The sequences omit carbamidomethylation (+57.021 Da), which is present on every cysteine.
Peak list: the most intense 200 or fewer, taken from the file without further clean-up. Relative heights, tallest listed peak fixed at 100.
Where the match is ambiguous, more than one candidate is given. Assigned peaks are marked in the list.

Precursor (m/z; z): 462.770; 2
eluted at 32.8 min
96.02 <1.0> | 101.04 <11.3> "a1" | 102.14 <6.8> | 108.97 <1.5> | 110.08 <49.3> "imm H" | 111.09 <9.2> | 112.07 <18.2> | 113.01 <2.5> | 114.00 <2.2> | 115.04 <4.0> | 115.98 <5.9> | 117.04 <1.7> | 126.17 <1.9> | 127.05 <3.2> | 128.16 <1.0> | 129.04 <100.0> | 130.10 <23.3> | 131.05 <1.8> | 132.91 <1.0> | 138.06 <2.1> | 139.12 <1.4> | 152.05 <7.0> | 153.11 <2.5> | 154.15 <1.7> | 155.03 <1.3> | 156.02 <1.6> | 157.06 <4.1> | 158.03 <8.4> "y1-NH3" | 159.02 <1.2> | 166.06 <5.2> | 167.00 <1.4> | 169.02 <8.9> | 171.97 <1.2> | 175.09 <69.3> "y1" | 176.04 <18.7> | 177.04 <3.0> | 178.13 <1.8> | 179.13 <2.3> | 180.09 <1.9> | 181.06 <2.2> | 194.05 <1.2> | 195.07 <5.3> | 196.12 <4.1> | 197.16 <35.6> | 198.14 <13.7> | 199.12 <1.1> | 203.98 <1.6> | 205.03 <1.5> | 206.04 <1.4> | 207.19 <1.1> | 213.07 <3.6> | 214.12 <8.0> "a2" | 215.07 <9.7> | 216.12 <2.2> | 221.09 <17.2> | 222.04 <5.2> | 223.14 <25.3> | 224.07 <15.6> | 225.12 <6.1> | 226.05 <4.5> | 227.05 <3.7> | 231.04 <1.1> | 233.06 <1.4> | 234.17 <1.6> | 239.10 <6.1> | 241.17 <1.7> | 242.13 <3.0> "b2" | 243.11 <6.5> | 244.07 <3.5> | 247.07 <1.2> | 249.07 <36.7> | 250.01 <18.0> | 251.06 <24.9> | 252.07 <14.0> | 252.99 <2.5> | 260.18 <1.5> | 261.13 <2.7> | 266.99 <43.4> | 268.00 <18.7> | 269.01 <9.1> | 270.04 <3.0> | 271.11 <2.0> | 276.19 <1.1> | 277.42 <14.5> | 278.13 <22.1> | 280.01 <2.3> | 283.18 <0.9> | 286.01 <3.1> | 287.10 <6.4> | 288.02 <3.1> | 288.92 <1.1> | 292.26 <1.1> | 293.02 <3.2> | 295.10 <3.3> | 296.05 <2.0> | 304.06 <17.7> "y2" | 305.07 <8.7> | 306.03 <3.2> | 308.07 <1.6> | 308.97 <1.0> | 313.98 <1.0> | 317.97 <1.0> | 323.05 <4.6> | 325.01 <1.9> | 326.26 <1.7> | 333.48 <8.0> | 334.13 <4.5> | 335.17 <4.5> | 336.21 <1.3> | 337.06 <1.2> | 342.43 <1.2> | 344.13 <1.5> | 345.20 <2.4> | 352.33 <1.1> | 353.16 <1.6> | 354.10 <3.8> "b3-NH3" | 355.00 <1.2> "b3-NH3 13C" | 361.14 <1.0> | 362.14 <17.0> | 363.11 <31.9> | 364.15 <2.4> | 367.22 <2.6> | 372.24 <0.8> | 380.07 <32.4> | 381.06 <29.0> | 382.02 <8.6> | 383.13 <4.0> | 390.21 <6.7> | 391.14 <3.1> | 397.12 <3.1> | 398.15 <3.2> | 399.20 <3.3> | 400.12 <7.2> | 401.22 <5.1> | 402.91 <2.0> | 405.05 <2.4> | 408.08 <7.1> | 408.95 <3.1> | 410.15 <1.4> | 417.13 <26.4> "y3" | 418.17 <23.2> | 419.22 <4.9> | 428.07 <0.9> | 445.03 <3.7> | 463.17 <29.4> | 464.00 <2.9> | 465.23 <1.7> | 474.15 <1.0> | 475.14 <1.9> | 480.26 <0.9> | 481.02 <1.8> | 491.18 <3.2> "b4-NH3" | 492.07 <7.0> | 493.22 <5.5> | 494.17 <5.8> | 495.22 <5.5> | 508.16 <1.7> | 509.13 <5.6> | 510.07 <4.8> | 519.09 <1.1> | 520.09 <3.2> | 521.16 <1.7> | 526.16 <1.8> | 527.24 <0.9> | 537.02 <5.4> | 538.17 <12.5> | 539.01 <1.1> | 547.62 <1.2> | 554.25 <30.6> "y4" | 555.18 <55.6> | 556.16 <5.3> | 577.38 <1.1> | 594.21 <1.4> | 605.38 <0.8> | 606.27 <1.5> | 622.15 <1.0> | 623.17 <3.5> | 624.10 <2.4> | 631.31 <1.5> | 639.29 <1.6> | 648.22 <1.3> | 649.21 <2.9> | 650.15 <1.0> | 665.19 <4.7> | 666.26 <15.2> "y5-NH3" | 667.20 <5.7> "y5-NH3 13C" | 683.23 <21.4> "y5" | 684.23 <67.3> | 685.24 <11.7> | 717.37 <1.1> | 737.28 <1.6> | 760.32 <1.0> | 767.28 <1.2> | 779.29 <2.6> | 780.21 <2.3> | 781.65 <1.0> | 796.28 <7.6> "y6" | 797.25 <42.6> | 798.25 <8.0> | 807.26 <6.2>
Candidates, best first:
1) KIEHIQ[Deamidated]R [99%]
Modifications: deamidation on Q6
Formula: C40H69N13O12
Calculated mass: 923.5189 Da
Share of listed intensity explained: 18%
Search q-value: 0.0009
Residues the ladder does not order: none

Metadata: Organisms in this study: Vibrio cholerae O1 biovar El Tor str. N16961 and Vibrio phage ICP1_2006_E. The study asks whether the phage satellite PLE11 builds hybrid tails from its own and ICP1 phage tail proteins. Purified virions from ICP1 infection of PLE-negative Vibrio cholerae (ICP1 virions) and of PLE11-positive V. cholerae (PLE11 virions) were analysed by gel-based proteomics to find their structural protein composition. Sample details: strain: ICP1_2006_Dha_E deltaCRISPR deltacas2-3; material: purified ICP1 virions; genotype: PLE-negative host; treatment: infection with ICP1_2006_Dha_E deltaCRISPR deltacas2-3 at MOI 2.5. Protein digestion was performed with trypsin. Recorded with HCD fragmentation (instrument: Orbitrap Fusion Lumos). Fragment masses are of low resolution, good to about 0.5 m/z.